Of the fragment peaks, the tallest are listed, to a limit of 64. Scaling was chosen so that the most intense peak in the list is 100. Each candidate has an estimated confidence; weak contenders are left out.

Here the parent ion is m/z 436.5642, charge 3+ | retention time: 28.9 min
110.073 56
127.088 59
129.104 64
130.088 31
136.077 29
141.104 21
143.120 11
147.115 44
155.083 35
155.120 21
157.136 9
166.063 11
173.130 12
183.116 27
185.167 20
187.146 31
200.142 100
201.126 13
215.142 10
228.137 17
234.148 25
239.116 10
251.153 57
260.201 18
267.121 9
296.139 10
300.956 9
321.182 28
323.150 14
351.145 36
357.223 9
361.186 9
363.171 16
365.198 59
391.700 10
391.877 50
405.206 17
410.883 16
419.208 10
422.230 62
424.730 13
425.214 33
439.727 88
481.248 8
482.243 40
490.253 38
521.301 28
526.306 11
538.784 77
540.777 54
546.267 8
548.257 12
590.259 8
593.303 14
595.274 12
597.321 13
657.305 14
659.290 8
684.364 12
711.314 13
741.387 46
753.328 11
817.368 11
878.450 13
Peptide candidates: {"NLTTHGYVTSSK": "99%"}
Modifications: none
Monoisotopic mass: 1306.6517 Da
Precursor mass error: +14.5 ppm
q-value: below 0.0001
Ion assignments:
- 147.115: y(1)
- 234.148: y(2)
- 321.182: y(3)
- 422.230: y(4)
- 521.301: y(5)
- 684.364: y(6)
- 741.387: y(7)
- 878.450: y(8)
- 439.727: y(8)++
- 490.253: y(9)++
- 540.777: y(10)++
- 597.321: y(11)++
- 228.137: b(2)
- 129.104: y(1)-H2O
- 130.088: y(1)-NH3
- 405.206: y(4)-NH3
- 481.248: y(9)-H2O++
- 200.142: a(2)
- 173.130: int(VT-CO)
- 183.116: int(VT-H2O)
- 187.146: int(LT-CO)
- 201.126: int(VT)
- 215.142: int(LT)
- 239.116: int(TH)
- 296.139: int(THG)
- 110.073: immonium H
- 136.077: immonium Y

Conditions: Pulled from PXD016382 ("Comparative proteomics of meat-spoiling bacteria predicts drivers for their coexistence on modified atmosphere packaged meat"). Experimental condition: material: bacterial cells; medium: meat simulation medium; time: exponential growth phase. Proteolytic enzyme: trypsin. Instrument: Q Exactive HF-X, HCD.